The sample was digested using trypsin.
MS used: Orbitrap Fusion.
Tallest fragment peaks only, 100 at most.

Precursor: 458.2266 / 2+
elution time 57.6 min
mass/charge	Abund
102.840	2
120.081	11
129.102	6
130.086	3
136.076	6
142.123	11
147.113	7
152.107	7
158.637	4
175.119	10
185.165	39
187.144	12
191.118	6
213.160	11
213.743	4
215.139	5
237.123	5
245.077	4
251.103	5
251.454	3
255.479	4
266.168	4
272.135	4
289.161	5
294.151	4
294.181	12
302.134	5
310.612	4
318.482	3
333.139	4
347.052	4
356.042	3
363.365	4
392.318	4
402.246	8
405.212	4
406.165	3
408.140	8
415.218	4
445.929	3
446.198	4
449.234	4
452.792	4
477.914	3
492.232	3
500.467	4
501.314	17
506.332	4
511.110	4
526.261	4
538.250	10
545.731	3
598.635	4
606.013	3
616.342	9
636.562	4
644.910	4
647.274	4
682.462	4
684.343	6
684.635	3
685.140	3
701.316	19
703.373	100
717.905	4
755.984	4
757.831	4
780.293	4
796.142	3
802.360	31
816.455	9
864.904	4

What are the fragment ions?
m/z 120.08: immonium F
m/z 129.10: y1-H2O
m/z 130.09: y1-NH3
m/z 136.08: immonium Y
m/z 147.11: y1
m/z 187.14: a2
m/z 215.14: b2
m/z 294.18: y2
m/z 405.21: y3-H2O
m/z 408.14: int(YDE)
m/z 538.25: y4
m/z 701.32: y5
m/z 802.36: y6

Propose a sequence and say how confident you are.
LTYDEFK - 99%